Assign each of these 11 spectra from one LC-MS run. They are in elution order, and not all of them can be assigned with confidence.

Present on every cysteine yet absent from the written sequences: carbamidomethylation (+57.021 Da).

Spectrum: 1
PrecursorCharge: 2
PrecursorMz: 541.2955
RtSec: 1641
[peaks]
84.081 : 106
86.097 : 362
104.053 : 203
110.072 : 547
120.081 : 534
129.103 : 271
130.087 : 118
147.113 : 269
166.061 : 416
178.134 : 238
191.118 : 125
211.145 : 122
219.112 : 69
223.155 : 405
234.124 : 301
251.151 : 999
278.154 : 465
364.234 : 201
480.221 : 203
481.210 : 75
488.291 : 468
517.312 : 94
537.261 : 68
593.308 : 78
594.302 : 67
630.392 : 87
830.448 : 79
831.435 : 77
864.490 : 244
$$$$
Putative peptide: LHIDDPIMK (0.45); else LHINDPIMK via the M+1 peak (0.45)
Peaks accounted for, assuming the first: 251.15 is b2, 110.07 is immonium H, 488.29 is y4, 278.15 is y2, 223.16 is a2, 86.10 is immonium L/I, 129.10 is y1-H2O, 147.11 is y1, 104.05 is immonium M, 364.23 is b3, 211.15 is internal PI, 130.09 is y1-NH3, 84.08 is immonium K-NH3, 831.44 is y7

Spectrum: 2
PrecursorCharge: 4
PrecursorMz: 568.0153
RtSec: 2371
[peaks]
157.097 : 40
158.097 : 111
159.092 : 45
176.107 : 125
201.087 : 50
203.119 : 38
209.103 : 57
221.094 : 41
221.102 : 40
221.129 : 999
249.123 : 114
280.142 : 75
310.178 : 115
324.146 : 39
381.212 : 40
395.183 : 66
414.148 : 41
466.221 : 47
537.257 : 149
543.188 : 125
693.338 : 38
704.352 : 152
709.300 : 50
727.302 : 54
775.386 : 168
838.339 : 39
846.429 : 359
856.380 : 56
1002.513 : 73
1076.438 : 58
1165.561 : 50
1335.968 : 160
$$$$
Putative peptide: TFEM(+15.99)HEIAEYGVAAHWAYK (0.90)
Peaks accounted for: 221.13 is a2, 846.43 is y7, 775.39 is y6, 704.35 is y5, 543.19 is internal EM(+15.99)HE, 310.18 is y2, 249.12 is b2, 280.14 is internal AAH, 1002.51 is y9, 395.18 is internal AHW, 209.10 is internal AH, 727.30 is b6-CH4SO, 1165.56 is y10, 201.09 is internal AE, 466.22 is internal AAHW, 159.09 is immonium W, 221.09 is internal YG, 157.10 is internal GV, 381.21 is y3, 324.15 is internal HW

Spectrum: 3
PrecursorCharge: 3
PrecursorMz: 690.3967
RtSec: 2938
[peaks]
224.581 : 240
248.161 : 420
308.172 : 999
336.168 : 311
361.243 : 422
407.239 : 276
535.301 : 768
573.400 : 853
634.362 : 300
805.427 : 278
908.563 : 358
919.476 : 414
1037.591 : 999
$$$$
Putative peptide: VAHVQIGNNLEHALLVLTK (0.90)
Peaks accounted for: 308.17 is b3, 573.40 is y5, 535.30 is b5, 361.24 is y3, 248.16 is y2, 407.24 is b4

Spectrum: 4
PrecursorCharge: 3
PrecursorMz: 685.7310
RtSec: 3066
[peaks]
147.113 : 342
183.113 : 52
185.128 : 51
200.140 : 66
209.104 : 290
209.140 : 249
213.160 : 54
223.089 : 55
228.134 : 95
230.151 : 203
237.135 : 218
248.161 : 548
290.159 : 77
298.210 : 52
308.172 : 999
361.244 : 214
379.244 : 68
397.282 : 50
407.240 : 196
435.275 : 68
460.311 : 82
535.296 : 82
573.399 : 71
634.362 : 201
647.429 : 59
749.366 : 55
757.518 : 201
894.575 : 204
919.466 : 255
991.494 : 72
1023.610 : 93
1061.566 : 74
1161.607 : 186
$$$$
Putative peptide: VAHVQVGNNLEHALLVLTK (0.99)
Peaks accounted for: 308.17 is b3, 248.16 is y2, 147.11 is y1, 209.10 is internal AH, 919.47 is b9, 209.14 is internal HV-CO, 237.14 is internal HV, 361.24 is y3, 894.58 is y8, 230.15 is y2-H2O, 757.52 is y7, 634.36 is b6, 407.24 is b4, 1161.61 is b11, 228.13 is internal VQ, 1023.61 is y9, 535.30 is b5, 460.31 is y4, 290.16 is b3-H2O, 573.40 is y5, 435.28 is internal HALL, 379.24 is a4, 200.14 is internal VQ-CO, 213.16 is internal LV, 298.21 is internal ALL, 185.13 is internal AL, 397.28 is internal ALLV

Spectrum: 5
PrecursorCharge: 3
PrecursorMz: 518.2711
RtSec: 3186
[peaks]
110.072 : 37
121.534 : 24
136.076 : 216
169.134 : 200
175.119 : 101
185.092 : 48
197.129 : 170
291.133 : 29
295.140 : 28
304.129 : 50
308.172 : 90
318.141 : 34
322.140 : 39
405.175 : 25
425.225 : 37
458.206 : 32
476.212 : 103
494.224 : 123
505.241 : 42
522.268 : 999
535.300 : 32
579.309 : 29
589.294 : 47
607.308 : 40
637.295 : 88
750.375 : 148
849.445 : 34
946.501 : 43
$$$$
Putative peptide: TGYTAIPVLDPSYR (0.99)
Peaks accounted for: 522.27 is y4, 136.08 is immonium Y, 169.13 is internal PV-CO, 197.13 is internal PV, 750.38 is y6, 494.22 is b5, 476.21 is b5-H2O, 175.12 is y1, 637.30 is y5, 304.13 is b3-H2O, 185.09 is internal PS, 589.29 is b6-H2O, 946.50 is y8, 505.24 is y4-NH3, 607.31 is b6, 322.14 is b3, 425.23 is y7++, 849.45 is y7, 579.31 is a6, 405.18 is b4-H2O

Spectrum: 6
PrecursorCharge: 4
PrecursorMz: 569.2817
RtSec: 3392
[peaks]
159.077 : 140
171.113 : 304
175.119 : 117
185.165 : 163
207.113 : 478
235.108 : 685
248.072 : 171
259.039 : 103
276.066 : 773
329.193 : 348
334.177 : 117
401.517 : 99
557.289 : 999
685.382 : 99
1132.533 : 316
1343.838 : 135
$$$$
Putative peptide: DCYAVLGIIHTCWKPMPGR (0.90)
Peaks accounted for: 557.29 is y5, 276.07 is b2, 235.11 is internal YA, 207.11 is internal YA-CO, 329.19 is y3, 1132.53 is y9, 171.11 is internal AV, 248.07 is a2, 334.18 is internal YAV, 175.12 is y1, 685.38 is y6

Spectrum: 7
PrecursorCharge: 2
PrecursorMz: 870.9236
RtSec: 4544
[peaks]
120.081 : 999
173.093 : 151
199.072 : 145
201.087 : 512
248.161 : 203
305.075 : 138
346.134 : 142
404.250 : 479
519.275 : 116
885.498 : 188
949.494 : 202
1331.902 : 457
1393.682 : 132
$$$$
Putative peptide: EAFSEEVAM(+15.99)LVDGVTK (0.90)
Peaks accounted for: 120.08 is immonium F, 201.09 is b2, 404.25 is y4, 248.16 is y2, 949.49 is y9, 885.50 is y9-CH4SO, 173.09 is a2, 1393.68 is y13, 519.28 is y5

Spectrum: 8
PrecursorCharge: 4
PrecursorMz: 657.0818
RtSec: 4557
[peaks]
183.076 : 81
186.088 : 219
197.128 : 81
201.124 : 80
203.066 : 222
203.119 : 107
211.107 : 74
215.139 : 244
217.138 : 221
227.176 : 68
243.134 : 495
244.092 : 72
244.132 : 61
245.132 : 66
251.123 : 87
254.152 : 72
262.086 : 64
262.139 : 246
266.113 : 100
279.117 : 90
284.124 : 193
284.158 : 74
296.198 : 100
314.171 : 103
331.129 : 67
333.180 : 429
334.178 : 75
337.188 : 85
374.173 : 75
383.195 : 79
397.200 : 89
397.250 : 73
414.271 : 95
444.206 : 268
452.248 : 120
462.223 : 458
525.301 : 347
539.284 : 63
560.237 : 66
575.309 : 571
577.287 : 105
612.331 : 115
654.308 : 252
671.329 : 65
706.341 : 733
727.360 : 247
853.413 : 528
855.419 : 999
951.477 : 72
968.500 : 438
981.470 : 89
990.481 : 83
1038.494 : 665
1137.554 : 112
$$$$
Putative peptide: (+42.01)-M(+15.99)ISLQSDQLLEATVGQFMIEADK (0.90)
Peaks accounted for: 706.34 is y6, 1038.49 is y9, 575.31 is y5, 853.41 is y7, 462.22 is y4, 333.18 is y3, 444.21 is y4-H2O, 262.14 is y2, 1137.55 is y10, 314.17 is internal LEA, 981.47 is y8, 374.17 is internal MIE, 244.13 is y2-H2O

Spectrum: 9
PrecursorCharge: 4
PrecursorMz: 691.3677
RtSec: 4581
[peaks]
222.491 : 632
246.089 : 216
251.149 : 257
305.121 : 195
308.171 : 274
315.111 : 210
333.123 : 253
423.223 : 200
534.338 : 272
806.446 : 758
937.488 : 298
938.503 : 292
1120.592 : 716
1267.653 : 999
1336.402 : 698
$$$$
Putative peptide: LHGLIGTNMIMNSIFGLERIEFEK (0.90)
Peaks accounted for: 1267.65 is y10, 806.45 is b8, 1120.59 is y9, 937.49 is b9, 308.17 is b3, 534.34 is b5, 251.15 is b2, 333.12 is internal MNS, 246.09 is internal NM, 315.11 is internal MNS-H2O, 423.22 is y3

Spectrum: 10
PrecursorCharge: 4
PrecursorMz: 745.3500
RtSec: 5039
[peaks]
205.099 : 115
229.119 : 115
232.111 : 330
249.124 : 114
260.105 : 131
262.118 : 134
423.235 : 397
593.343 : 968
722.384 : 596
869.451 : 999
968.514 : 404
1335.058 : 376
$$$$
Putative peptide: GFGMVINNGFVCVENDEQVFEGIFTR (0.90)
Peaks accounted for: 869.45 is y7, 593.34 is y5, 722.38 is y6, 968.51 is y8, 423.24 is y3, 232.11 is internal VC-CO, 262.12 is b3, 260.11 is internal VC, 205.10 is b2, 229.12 is internal VE, 249.12 is internal FT

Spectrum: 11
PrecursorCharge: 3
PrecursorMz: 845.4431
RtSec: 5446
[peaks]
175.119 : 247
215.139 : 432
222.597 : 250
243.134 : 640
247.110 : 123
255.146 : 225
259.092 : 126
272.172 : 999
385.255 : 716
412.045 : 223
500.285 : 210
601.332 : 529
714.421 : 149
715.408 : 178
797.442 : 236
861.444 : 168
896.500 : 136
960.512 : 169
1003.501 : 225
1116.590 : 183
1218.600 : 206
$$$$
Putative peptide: IEFEKLDQITVEEVM(+15.99)LTDIPR (0.99)
Peaks accounted for: 272.17 is y2, 385.26 is y3, 243.13 is b2, 601.33 is y5, 215.14 is a2, 175.12 is y1, 1003.50 is b8, 255.15 is y2-NH3, 500.29 is y4, 1218.60 is y10, 1116.59 is b9, 960.51 is y8, 861.44 is y7, 714.42 is y6, 259.09 is internal EE, 247.11 is internal VM(+15.99)

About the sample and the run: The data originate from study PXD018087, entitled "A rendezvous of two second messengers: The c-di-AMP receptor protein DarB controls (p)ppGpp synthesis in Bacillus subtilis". The specimen is from Bacillus subtilis subsp. subtilis str. 168. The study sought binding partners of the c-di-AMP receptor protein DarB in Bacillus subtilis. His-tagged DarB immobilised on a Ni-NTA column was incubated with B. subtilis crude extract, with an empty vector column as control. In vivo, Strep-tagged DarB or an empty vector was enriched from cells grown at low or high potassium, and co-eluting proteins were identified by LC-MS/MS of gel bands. Experimental condition: strain: 168; material: affinity pull-down eluate; extract: SDS-PAGE gel band, in-gel trypsin digest. The proteins underwent trypsin digestion. Tandem mass spectra were obtained by HCD.